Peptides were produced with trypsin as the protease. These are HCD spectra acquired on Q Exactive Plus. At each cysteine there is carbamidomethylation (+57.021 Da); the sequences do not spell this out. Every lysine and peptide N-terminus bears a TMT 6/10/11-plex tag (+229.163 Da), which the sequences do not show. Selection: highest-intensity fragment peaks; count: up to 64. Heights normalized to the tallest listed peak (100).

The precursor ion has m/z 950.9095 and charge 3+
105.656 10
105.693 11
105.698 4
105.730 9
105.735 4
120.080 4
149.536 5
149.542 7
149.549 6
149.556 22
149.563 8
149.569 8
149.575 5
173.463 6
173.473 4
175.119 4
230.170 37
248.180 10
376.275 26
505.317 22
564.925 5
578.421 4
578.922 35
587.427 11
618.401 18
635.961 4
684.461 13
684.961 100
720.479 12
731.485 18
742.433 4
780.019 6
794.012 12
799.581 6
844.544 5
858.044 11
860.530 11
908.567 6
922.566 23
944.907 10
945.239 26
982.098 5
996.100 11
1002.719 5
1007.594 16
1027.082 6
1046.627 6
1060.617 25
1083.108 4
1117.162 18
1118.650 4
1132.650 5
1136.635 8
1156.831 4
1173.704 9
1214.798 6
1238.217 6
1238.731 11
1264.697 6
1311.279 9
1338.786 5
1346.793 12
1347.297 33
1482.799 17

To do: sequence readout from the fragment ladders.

Given a precursor m/z of 950.9095 and a charge of 3+, the neutral mass equals 2849.707 Da.

y ions, from the C-terminus, starting at water plus a proton (19.018):
y1 376.275: +357.257 = K(+229.16)
y2 505.317: +129.042 = E
y3 618.401: +113.084 = L/I
y4 731.485: +113.084 = L/I
y5 860.530: +129.045 = E
y6 1007.594: +147.064 = F
y7 1136.635: +129.041 = E
y8 1264.697: +128.062 = Q
y10 1482.799: +218.102 = a gap (could be A + F, in either order)
Between the last y ion and the whole peptide (MH+): 1367.91 = a gap that this step does not resolve

Reading from the N-terminal end, the b series starts at a proton (1.007):
b1 587.427: +586.420 = K(+229.16) with the terminal +229.16
b3 799.581: +212.154 = a gap (could be L/I + V, in either order)
b4 1156.831: +357.250 = K(+229.16)

Given the precursor mass, the b ion at 1156.831 and the y ion at 1482.799 break bonds that are 212.09 apart: a gap (could be D + P, in either order)

Combined: K[212.154]K[212.09][218.102]QEFELLEK. These steps give only the mass of each gap. I and L are not distinguished.

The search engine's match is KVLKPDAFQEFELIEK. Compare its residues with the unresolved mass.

212.154 = VL (calculated 212.152)
212.09 = PD (calculated 212.080)
218.102 = AF (calculated 218.106)
The peptide's calculated mass is 2849.708 Da.

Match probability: 0.99
Annotation: {"120.08": "immonium F", "230.17": "cleaved tag", "376.28": "y1", "505.32": "y2", "578.92": "b4^2+", "587.43": "b1", "618.40": "y3", "684.96": "b6^2+", "720.48": "b7^2+", "731.49": "y4", "794.01": "b8^2+", "799.58": "b3", "858.04": "b9^2+", "860.53": "y5", "922.57": "b10^2+", "944.91": "p-H2O^3+", "945.24": "p-NH3^3+", "996.10": "b11^2+", "1007.59": "y6", "1060.62": "b12^2+", "1083.11": "y14^2+", "1117.16": "b13^2+", "1132.65": "y15^2+", "1136.64": "y7", "1156.83": "b4", "1173.70": "b14^2+", "1238.22": "b15^2+", "1264.70": "y8", "1482.80": "y10"}